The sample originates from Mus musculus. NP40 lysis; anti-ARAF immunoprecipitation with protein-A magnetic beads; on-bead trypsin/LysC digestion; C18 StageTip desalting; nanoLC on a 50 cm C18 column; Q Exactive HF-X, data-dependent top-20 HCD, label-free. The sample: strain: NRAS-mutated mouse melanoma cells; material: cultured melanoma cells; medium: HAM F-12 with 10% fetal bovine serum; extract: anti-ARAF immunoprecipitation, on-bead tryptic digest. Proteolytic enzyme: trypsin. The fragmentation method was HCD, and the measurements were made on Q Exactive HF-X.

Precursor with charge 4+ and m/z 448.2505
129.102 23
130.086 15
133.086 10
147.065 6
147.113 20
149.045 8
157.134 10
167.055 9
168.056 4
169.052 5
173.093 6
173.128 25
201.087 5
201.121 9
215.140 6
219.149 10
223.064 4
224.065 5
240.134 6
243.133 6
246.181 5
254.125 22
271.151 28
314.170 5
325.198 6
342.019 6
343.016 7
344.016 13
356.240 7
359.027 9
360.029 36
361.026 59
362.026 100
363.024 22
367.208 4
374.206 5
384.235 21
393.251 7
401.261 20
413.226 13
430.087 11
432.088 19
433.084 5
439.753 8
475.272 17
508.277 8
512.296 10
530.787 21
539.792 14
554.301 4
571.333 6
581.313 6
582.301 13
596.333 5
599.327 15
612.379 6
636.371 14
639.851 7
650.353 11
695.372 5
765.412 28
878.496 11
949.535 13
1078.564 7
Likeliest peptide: NRLQSLEAIEKDFVK - almost certain, 99%
Formula: C79H132N22O25 | Calculated mass: 1788.9734 Da | Bond coverage: 13 of 14 | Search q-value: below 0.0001 | Source protein: Filamin A-interacting protein 1-like (Filip1l, Q6P6L0) | Location: 588-602 | Species: Mus musculus | Residues the ladder does not order: N1-R2
Explained peaks: 271.151 (b2); 765.412 (y6); 129.102 (y1-18); 254.125 (b2-17); 384.235 (b3); 530.787 (y9-18^2+); 147.113 (y1); 475.272 (y8^2+); 130.086 (y1-17); 599.327 (b5); 636.371 (y5); 539.792 (y9^2+); 949.535 (y8); 582.301 (b5-17); 878.496 (y7); 512.296 (b4); 439.753 (y7^2+); 508.277 (y4); 639.851 (y11^2+); 393.251 (y3); 356.240 (a3); 571.333 (a5); 581.313 (b5-18); 596.333 (y10^2+); 314.170 (LEA internal); 374.206 (y6-18^2+); 246.181 (y2); 367.208 (b3-17)